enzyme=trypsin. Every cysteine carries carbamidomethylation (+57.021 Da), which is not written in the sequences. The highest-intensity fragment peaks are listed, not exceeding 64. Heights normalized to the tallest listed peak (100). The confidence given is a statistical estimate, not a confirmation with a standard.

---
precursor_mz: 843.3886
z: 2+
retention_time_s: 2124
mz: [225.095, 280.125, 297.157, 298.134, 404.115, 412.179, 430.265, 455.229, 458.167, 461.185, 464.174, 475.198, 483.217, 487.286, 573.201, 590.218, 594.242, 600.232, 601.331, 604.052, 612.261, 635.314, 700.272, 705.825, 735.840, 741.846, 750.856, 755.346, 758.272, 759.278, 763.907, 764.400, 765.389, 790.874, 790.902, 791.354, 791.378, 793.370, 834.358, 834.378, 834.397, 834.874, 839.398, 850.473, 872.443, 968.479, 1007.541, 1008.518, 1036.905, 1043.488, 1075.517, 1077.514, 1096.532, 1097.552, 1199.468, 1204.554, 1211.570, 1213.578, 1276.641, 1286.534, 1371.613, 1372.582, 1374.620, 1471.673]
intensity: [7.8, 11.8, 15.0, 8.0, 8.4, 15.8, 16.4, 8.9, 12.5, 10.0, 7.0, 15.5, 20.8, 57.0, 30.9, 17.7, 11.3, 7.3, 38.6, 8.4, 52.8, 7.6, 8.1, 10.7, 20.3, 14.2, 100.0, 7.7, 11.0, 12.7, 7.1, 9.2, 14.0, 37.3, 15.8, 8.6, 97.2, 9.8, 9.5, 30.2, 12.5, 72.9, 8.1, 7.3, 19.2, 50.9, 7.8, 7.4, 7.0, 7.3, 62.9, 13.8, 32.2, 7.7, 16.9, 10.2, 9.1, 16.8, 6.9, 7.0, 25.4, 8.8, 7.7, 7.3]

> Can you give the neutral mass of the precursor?
1684.763 Da, where the mass equals 2 times (m/z − 1.00728).

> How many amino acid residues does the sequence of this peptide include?
15 amino acid residues.

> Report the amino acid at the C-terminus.
K, that is, lysine.

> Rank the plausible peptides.
QSVCDQGFYNGPVSK
P(correct): 0.99
Runners-up: n/a

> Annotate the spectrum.
297.157 b3-H2O
298.134 b3-NH3
430.265 y4
458.167 b4-NH3
475.198 b4
487.286 y5
573.201 b5-NH3
590.218 b5
601.331 y6
700.272 b6-H2O
735.840 y13++
758.272 b7-NH3
764.400 y7
834.378 prec-H2O++
834.874 prec-NH3++
968.479 y9
1096.532 y10
1199.468 b10
1211.570 y11
1371.613 y12
Probable second peptide in the scan: GEPGAAEPSACLEAATR (2+, m/z 843.89): b5 412.179, b6 483.217, b7 612.261, y10 1075.517, y11 1204.554